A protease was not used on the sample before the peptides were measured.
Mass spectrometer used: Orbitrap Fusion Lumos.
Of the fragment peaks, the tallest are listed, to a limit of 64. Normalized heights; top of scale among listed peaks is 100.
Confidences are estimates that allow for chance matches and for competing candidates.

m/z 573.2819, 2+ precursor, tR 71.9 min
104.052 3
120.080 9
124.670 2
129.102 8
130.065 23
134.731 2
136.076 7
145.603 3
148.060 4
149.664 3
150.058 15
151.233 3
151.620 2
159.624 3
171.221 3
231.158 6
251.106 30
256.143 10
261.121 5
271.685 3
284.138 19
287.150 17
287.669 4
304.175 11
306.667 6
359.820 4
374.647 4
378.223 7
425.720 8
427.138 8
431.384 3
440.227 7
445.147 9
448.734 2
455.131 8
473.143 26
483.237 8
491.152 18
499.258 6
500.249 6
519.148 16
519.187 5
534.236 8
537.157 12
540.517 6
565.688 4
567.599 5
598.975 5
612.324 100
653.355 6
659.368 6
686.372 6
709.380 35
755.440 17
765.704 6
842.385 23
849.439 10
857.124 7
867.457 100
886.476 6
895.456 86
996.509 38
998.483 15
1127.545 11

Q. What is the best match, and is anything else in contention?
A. FRPPNPWTM
Confidence in the match: 0.99

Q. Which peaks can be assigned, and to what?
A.
ion	m/z
a7	867.457
b5	612.324
b7	895.456
b8	996.509
b6	709.380
y2	251.106
y7	842.385
int PW	284.138
b2-17	287.150
y8	998.483
y1	150.058
b2	304.175
int PW-28	256.143
imm(F)	120.080
y4	534.236
b5^2	306.667
imm(M)	104.052